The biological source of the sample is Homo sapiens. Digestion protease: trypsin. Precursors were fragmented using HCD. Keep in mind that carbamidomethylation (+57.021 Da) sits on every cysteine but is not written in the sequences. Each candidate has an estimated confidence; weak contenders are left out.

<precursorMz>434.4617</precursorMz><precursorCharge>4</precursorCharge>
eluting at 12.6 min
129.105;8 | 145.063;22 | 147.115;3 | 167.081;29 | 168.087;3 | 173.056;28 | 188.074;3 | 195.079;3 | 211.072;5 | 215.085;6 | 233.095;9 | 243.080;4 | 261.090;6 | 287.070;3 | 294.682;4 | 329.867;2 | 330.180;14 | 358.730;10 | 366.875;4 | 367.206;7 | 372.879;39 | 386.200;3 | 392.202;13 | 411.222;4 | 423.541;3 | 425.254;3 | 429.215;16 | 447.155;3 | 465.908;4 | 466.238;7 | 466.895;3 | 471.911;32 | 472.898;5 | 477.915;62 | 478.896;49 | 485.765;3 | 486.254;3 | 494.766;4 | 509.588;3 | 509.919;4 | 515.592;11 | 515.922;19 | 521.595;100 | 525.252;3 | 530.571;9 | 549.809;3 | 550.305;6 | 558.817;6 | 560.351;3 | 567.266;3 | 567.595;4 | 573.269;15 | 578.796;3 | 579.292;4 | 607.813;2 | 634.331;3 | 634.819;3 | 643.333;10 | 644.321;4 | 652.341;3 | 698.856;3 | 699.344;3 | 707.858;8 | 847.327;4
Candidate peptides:
* [+43.0058]-EMEADERDRKREK (probable)
Modifications: carbamylation on the N-terminus; Molecular formula: C67H115N25O27S; Calculated monoisotopic mass: 1733.8115 Da; Precursor error: +3.6 ppm; Share of listed intensity explained: 49%; Protein match: RNA-binding protein 25 (RBM25, P49756); Protein positions: 528-540; Taxon: Homo sapiens; Neutral mass: 1733.818 Da; Residues the ladder does not order: E3-A4, R7-D8, K10-E12
Fragment annotation: y1 147.115, y4 560.351, y5^2 358.730, y7^3 329.867, y8^2 558.817, y8^3 372.879, y9^3 411.222, y11^3 477.915, y12^3 521.595, b1 173.056, y8-H2O^2 549.809, y8-NH3^2 550.305, y9-NH3^2 607.813, y10-NH3^2 643.333, y11-NH3^2 707.858, a1 145.063, int(ME-CO) 233.095, int(ME-H2O) 243.080, int(ME) 261.090, int(MEAD) 447.155